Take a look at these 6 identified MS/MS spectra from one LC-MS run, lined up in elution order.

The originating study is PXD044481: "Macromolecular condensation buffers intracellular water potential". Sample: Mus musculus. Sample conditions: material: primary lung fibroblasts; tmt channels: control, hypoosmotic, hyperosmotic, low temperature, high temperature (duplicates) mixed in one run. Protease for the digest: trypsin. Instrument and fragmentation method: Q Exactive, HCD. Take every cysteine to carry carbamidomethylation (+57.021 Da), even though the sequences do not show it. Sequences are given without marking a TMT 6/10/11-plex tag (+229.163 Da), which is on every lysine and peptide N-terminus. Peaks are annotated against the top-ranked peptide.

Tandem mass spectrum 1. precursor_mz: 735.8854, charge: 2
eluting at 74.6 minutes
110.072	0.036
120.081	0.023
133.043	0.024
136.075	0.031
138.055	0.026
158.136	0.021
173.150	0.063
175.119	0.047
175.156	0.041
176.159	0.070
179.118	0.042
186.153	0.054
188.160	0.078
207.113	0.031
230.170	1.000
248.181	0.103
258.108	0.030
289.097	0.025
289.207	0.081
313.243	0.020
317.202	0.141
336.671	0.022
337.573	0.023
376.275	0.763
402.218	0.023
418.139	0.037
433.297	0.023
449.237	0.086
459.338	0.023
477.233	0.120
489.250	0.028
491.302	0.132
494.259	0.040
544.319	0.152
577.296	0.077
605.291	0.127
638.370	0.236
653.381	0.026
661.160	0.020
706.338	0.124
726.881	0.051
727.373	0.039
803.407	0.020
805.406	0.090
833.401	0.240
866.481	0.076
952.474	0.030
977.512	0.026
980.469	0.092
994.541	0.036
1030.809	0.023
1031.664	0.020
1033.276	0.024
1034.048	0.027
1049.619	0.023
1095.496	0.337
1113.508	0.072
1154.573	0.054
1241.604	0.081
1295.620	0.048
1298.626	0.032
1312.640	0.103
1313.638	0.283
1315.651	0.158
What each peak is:
- y1 +K, 376.275
- y2 +D, 491.302
- y3 +F, 638.370
- y5 +EV, 866.481
- y6 +Q, 994.541
- y7 +C, 1154.573
- b1 +S, 317.202
- b2 +C, 477.233
- b3 +Q, 605.291
- b5 +EV, 833.401
- b6 +F, 980.469
- b7 +D, 1095.496
- y6-NH3, 977.512
- a1, 289.207
- a2, 449.237
- a3, 577.296
- a5, 805.406
- a6, 952.474
- p-H2O 2+, 726.881
- p-NH3 2+, 727.373
- internal-QE, 258.108
- internal-CQ, 289.097
- internal-CQE, 418.139
- immonium F, 120.081
- immonium C(cam), 133.043
- cleaved tag, 230.170
Candidate peptides:
1. SCQEVFDK (near certain)

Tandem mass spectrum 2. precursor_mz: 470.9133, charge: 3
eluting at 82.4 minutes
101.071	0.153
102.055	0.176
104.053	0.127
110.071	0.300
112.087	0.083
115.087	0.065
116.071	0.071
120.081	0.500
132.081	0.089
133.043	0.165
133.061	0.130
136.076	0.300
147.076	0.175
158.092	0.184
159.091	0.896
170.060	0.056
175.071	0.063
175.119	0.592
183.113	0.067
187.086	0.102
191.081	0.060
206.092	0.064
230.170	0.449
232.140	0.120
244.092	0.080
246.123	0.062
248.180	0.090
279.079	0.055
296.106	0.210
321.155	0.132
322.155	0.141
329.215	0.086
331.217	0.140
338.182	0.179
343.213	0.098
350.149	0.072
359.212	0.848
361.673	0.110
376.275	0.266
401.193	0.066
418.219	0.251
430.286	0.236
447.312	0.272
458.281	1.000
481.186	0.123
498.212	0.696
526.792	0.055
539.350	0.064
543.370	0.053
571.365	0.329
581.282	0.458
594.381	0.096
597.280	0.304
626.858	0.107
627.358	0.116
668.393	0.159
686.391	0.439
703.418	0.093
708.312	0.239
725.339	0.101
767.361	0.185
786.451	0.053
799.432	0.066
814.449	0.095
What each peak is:
- y1 +R, 175.119
- y2 +Y, 338.182
- y3 +C, 498.212
- y4 +V, 597.280
- y5 +Q, 725.339
- b1 +E, 359.212
- b2 +V, 458.281
- b3 +L, 571.365
- b4 +D, 686.391
- b5 +Q, 814.449
- y1-NH3, 158.092
- y2-NH3, 321.155
- y3-NH3, 481.186
- y5-NH3, 708.312
- a1, 331.217
- a2, 430.286
- a3, 543.370
- a5, 786.451
- internal-DQ, 244.092
- immonium Q, 101.071
- immonium E, 102.055
- immonium R-NH3, 112.087
- immonium C(cam), 133.043
- immonium Y, 136.076
- cleaved tag, 230.170
Candidate peptides:
1. EVLDQVCYR (near certain)

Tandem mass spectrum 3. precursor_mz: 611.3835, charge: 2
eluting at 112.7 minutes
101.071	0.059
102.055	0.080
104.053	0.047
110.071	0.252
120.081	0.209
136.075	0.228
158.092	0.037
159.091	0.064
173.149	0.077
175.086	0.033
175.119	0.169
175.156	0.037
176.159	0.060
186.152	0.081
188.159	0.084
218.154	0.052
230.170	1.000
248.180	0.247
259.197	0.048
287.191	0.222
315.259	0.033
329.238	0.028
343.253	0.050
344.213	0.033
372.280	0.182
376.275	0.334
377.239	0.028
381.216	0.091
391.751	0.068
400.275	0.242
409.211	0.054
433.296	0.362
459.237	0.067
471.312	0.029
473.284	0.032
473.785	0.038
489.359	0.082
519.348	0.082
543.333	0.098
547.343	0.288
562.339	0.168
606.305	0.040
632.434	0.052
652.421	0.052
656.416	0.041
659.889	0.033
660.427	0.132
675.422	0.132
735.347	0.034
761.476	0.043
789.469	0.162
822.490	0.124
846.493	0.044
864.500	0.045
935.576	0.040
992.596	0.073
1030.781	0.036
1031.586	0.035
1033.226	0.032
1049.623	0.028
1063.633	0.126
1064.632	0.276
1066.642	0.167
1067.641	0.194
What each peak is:
- y1 +K, 376.275
- y2 +G, 433.296
- y3 +E, 562.339
- y4 +L, 675.422
- y5 +F, 822.490
- y6 +L, 935.576
- b1 +G, 287.191
- b2 +L, 400.275
- b3 +F, 547.343
- b4 +L, 660.427
- b5 +E, 789.469
- b6 +G, 846.493
- a1, 259.197
- a2, 372.280
- a3, 519.348
- a4, 632.434
- a5, 761.476
- immonium E, 102.055
- immonium F, 120.081
- cleaved tag, 230.170
Candidate peptides:
1. GLFLEGK (near certain)

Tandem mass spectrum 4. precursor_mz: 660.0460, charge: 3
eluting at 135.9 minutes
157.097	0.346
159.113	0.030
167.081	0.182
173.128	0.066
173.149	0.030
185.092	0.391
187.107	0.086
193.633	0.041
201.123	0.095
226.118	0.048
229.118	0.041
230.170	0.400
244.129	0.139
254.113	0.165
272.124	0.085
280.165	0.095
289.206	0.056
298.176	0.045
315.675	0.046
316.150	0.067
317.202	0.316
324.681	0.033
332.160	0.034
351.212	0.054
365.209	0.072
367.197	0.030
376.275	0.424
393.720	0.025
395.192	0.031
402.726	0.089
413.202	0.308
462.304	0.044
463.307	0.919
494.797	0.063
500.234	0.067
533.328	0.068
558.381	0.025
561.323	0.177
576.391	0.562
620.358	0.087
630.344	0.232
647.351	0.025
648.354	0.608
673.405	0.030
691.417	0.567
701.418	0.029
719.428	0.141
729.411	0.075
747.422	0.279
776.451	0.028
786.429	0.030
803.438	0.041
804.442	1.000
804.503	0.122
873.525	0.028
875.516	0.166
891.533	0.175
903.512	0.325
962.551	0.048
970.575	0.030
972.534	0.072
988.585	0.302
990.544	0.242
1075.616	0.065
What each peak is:
- y1 +K, 376.275
- y2 +S, 463.307
- y3 +L, 576.391
- y4 +D, 691.417
- y5 +L, 804.503
- y6 +S, 891.533
- y7 +P, 988.585
- y7 2+, 494.797
- y8 +S, 1075.616
- b1 +S, 317.202
- b3 +PF, 561.323
- b4 +S, 648.354
- b5 +V, 747.422
- b6 +G, 804.442
- b7 +V, 903.512
- b8 +S, 990.544
- y3-H2O, 558.381
- y4-H2O, 673.405
- y6-H2O, 873.525
- y7-H2O, 970.575
- b4-H2O, 630.344
- b5-H2O, 729.411
- b6-H2O, 786.429
- b8-H2O, 972.534
- a1, 289.206
- a3, 533.328
- a4, 620.358
- a5, 719.428
- a6, 776.451
- a7, 875.516
- a8, 962.551
- internal-VG, 157.097
- internal-SV-CO, 159.113
- internal-SP-H2O, 167.081
- internal-SL-CO, 173.128
- internal-SP, 185.092
- internal-SV, 187.107
- internal-SL, 201.123
- internal-SVG-H2O, 226.118
- internal-LD, 229.118
- internal-SVG, 244.129
- internal-SPS-H2O, 254.113
- internal-SPS, 272.124
- internal-PSL-H2O, 280.165
- internal-PSL, 298.176
- internal-SLD, 316.150
- internal-PFS, 332.160
- internal-PSLD, 413.202
- cleaved tag, 230.170
Candidate peptides:
1. SPFSVGVSPSLDLSK (near certain)

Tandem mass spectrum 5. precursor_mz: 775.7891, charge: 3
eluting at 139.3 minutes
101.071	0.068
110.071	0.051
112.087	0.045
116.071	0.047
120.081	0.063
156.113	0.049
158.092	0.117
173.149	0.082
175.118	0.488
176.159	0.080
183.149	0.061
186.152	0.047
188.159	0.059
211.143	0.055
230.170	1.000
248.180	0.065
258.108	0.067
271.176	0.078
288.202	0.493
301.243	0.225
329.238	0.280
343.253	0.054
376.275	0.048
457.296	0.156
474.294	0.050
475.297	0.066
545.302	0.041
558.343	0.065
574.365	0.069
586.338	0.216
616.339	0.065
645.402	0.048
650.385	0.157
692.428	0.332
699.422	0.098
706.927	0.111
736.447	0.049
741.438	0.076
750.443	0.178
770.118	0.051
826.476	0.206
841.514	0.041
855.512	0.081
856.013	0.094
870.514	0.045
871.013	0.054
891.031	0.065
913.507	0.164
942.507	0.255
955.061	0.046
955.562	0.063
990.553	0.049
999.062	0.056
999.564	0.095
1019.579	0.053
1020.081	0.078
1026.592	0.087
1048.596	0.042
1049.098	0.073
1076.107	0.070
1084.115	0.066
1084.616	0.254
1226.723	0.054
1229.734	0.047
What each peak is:
- y1 +R, 175.118
- y2 +L, 288.202
- y4 +QE, 545.302
- y5 +A, 616.339
- y7 +PL, 826.476
- y8 +S, 913.507
- y9 +L, 1026.592
- y10 2+ +K, 692.428
- y13 2+ +LQD, 870.514
- y15 2+ +QE, 999.062
- b1 +V, 329.238
- b2 +Q, 457.296
- b3 +E, 586.338
- b4 +L, 699.422
- b6 +QD, 942.507
- b7 2+ +K, 650.385
- b8 2+ +L, 706.927
- b9 2+ +S, 750.443
- b11 2+ +PL, 855.512
- b12 2+ +A, 891.031
- b13 2+ +Q, 955.061
- b14 2+ +E, 1019.579
- y1-NH3, 158.092
- y2-NH3, 271.176
- y15-NH3 2+, 990.553
- b9-H2O 2+, 741.438
- a1, 301.243
- a3, 558.343
- p-NH3 3+, 770.118
- internal-PL-CO, 183.149
- internal-PL, 211.143
- internal-QE, 258.108
- immonium Q, 101.071
- immonium R-NH3, 112.087
- cleaved tag, 230.170
- b11 2+ isotope, 856.013
- y13 2+ isotope, 871.013
- b13 2+ isotope, 955.562
- y15 2+ isotope, 999.564
- b14 2+ isotope, 1020.081
Candidate peptides:
1. VQELQDKLSPLAQELR (near certain)

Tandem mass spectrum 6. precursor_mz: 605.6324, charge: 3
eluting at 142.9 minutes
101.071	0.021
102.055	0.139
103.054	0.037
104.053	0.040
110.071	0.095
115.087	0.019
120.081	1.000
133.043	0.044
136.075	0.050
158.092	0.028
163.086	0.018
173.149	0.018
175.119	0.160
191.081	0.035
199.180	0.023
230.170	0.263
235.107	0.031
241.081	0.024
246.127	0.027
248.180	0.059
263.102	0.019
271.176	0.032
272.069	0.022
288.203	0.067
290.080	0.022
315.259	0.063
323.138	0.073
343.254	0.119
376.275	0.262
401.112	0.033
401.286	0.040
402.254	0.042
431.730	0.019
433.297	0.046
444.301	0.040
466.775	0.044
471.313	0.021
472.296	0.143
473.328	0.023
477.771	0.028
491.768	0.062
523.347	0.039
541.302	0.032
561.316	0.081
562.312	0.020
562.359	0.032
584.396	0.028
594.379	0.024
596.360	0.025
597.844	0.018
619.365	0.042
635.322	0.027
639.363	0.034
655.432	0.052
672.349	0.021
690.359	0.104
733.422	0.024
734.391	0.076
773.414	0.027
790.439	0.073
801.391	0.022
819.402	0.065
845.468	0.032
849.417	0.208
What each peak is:
- y1 +R, 175.119
- y2 +L, 288.203
- y3 +L, 401.286
- y4 +C, 561.316
- y5 +E, 690.359
- y6 +E, 819.402
- b1 +I, 343.254
- b2 +E, 472.296
- b3 +F, 619.365
- b4 +D, 734.391
- b5 +D, 849.417
- y1-NH3, 158.092
- y2-NH3, 271.176
- y5-H2O, 672.349
- y6-H2O, 801.391
- a1, 315.259
- a2, 444.301
- internal-FD-CO, 235.107
- internal-FD, 263.102
- internal-EC-H2O, 272.069
- internal-EC, 290.080
- immonium E, 102.055
- immonium F, 120.081
- immonium C(cam), 133.043
- cleaved tag, 230.170
Candidate peptides:
1. IEFDDFEECLLR (near certain)